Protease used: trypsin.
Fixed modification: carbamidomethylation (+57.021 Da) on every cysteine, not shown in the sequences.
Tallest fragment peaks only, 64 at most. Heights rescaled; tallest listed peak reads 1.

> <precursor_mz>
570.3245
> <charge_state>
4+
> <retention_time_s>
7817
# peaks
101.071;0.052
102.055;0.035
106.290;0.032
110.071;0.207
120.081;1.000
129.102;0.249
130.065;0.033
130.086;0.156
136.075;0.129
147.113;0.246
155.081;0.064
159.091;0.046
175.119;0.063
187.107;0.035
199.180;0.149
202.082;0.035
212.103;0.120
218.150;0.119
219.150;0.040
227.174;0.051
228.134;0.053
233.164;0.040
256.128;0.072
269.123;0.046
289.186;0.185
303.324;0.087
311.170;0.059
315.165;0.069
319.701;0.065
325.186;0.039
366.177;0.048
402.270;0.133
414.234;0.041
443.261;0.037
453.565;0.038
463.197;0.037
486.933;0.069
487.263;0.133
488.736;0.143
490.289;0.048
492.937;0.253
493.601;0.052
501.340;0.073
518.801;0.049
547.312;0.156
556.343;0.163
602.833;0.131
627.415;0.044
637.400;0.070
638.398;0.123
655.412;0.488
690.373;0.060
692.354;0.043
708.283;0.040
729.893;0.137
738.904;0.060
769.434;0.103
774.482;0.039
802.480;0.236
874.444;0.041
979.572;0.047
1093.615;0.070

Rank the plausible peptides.
1. KLNSLVFPGTQGGPLMHVIAAK	0.99

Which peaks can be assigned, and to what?
120.081 is immonium F; 655.412 is b6; 492.937 is y15^3; 129.102 is y1-H2O; 147.113 is y1; 802.480 is b7; 110.071 is immonium H; 289.186 is y3; 556.343 is b5; 130.086 is y1-NH3; 547.312 is y11^2; 729.893 is y15-H2O^2; 402.270 is y4; 602.833 is y12-NH3^2; 638.398 is y6; 212.103 is int. GGP; 218.150 is y2; 769.434 is y7; 501.340 is y5; 256.128 is int. PGT; 637.400 is b6-H2O; 1093.615 is y11; 315.165 is int. LNS; 319.701 is y6^2; 155.081 is int. PG; 690.373 is y14^2; 738.904 is y15^2; 228.134 is int. LN; 101.071 is immonium Q; 518.801 is y10^2; 490.289 is y9^2; 979.572 is y9; 627.415 is a6; 414.234 is int. NSLV; 774.482 is a7; 325.186 is int. GGPL; 443.261 is b4; 202.082 is int. NS

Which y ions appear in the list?
y1, y2, y3, y4, y5, y6, y7, y9, y10, y11, y14 and y15.

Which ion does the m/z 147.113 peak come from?
m/z 147.113 is y1: the last residue (K), charge 1+.

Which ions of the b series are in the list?
b4, b5, b6 and b7.